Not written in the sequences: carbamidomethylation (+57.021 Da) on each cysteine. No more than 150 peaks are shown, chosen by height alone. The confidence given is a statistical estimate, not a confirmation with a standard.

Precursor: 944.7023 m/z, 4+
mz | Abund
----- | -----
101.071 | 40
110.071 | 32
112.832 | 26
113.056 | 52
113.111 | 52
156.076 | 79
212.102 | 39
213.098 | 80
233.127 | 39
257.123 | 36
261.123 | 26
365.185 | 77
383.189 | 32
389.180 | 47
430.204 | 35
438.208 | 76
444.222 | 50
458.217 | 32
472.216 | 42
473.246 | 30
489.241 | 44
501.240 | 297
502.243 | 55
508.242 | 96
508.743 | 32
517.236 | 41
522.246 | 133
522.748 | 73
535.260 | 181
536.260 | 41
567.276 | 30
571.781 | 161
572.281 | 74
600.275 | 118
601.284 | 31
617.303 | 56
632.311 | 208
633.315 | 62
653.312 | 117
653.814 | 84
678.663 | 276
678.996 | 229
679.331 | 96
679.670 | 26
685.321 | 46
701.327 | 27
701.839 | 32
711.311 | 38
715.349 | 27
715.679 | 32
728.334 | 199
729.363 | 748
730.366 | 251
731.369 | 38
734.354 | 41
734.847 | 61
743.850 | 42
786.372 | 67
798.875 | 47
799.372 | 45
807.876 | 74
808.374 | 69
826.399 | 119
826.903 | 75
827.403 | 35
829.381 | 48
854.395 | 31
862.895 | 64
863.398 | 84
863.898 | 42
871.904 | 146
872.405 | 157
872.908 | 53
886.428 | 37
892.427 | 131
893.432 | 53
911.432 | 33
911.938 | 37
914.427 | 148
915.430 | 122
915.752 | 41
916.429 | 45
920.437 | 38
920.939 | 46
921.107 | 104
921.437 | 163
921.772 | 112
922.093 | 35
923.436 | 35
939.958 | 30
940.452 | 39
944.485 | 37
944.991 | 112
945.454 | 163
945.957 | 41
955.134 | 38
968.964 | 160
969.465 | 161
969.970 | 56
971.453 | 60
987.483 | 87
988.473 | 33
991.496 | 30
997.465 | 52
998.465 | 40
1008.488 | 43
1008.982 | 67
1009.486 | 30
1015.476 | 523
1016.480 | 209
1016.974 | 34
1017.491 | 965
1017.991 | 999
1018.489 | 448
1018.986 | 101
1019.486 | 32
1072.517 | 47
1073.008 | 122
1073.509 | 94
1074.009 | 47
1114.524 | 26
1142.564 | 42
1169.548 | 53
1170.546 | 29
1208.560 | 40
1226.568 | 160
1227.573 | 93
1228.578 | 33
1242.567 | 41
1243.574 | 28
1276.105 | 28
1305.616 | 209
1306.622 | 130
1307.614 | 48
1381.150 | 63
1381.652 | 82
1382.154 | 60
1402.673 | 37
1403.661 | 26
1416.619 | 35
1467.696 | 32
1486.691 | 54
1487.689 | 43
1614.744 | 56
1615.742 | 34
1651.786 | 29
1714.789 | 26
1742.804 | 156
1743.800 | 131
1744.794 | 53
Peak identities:
y1 +H 156.076
y2 +G 213.098
y4 +PQ 438.208
y5 +P 535.260
y6 +P 632.311
y7 +P 729.363
y7 2+ 365.185
y8 +Y 892.427
y9 +V 991.496
y14 1467.696
y14 2+ 734.354
y16 +PS 1651.786
y16 2+ 826.399
y20 2+ 1017.491
y20 3+ 678.663
y27 2+ 1381.150
y27 3+ 921.107
y29 3+ +QT 997.465
b4 430.204
b5 +A 501.240
b7 +PS 685.321
b8 +T 786.372
b9 +Q 914.427
b10 +T 1015.476
b10 2+ 508.242
b12 +PG 1169.548
b13 +G 1226.568
b15 +PY 1486.691
b15 2+ 743.850
b16 +Q 1614.744
b16 2+ 807.876
b17 +Q 1742.804
b17 2+ 871.904
b18 2+ +P 920.437
b19 2+ +P 968.964
y20-H2O 2+ 1008.488
y20-NH3 2+ 1008.982
y21-H2O 2+ 1072.517
y21-NH3 2+ 1073.008
b13-H2O 1208.560
b14-H2O 1305.616
b14-H2O 2+ 653.312
b15-H2O 2+ 734.847
b16-H2O 2+ 798.875
b17-H2O 2+ 862.895
b17-NH3 2+ 863.398
b18-H2O 2+ 911.432
a5 473.246
a9 886.428
a10 987.483
PGG internal 212.102
PY-CO internal 233.127
QQ internal 257.123
PY internal 261.123
PPST internal 383.189
PYQ internal 389.180
PGGPY internal 472.216
PYQQ internal 517.236
PPSTPS internal 567.276
PGGPYQ internal 600.275
imm(Q) 101.071
imm(H) 110.071
b5 iso1 502.243
b10 2+ iso1 508.743
y5 iso1 536.260
PGGPYQ internal iso1 601.284
y6 iso1 633.315
b14-H2O 2+ iso1 653.814
y20 3+ iso1 678.996
y20 3+ iso2 679.331
y20 3+ iso3 679.670
y7 iso1 730.366
y7 iso2 731.369
b16-H2O 2+ iso1 799.372
b16 2+ iso1 808.374
y16 2+ iso1 826.903
y16 2+ iso2 827.403
b17-NH3 2+ iso1 863.898
b17 2+ iso1 872.405
b17 2+ iso2 872.908
y8 iso1 893.432
b18-H2O 2+ iso1 911.938
b9 iso1 915.430
b9 iso2 916.429
b18 2+ iso1 920.939
y27 3+ iso1 921.437
y27 3+ iso2 921.772
b19 2+ iso1 969.465
b19 2+ iso2 969.970
y20-NH3 2+ iso1 1009.486
b10 iso1 1016.480
y20 2+ iso1 1017.991
y20 2+ iso2 1018.489
y20 2+ iso3 1018.986
y21-NH3 2+ iso1 1073.509
y21-NH3 2+ iso2 1074.009
b12 iso1 1170.546
b13 iso1 1227.573
b13 iso2 1228.578
b14-H2O iso1 1306.622
y27 2+ iso1 1381.652
y27 2+ iso2 1382.154
b15 iso1 1487.689
b16 iso1 1615.742
b17 iso1 1743.800
b17 iso2 1744.794
Interpretation: DRGTAPSTQTPGGPYQQPPSTPSPGGHQVYPPPPQGH
Confidence: 0.99
Formula: C165H243N49O54
Theoretical neutral mass: 3774.7775 Da
Precursor mass error: +0.7 ppm
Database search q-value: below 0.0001
Protein match: GRAM domain-containing protein (AXG93_392s1190, A0A176WSL9)
Residues: 295-331
Taxon: Marchantia polymorpha
Measured neutral mass: 3774.780 Da

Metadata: Species: Marchantia polymorpha. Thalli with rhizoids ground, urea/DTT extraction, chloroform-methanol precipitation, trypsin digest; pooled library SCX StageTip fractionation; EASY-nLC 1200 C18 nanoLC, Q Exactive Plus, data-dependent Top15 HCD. Recorded for this sample: run type: fraction series; material: thallus with rhizoids; pooled conditions: Tak-1, Tak-2, Mpfer-1, Mpmri-1; extract: strong cation exchange fractionation; fraction: SCX fraction 8. Proteins were subjected to digestion with trypsin. Setup: Q Exactive Plus, HCD.